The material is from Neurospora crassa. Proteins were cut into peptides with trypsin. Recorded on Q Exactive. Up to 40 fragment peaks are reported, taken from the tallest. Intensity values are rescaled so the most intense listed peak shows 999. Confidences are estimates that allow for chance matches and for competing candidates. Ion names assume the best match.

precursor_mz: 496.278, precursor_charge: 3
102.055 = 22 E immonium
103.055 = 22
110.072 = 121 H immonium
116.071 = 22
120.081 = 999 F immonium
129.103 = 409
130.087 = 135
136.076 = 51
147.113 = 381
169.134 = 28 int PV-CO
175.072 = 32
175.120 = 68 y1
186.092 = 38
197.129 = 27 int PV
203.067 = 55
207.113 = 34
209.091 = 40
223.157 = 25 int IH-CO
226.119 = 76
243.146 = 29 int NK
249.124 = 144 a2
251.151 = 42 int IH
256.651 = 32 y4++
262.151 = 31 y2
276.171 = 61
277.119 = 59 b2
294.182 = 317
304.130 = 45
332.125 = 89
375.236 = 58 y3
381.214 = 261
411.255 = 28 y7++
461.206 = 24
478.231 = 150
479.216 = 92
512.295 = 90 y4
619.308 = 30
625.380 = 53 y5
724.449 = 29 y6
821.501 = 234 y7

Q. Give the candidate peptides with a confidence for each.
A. FEFNKPVIHISR
Estimated confidence: 0.99

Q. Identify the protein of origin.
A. Dolichyl-diphosphooligosaccharide--protein glycosyltransferase subunit 1 (NCU02541, Q7SHS3), residues 242 to 253.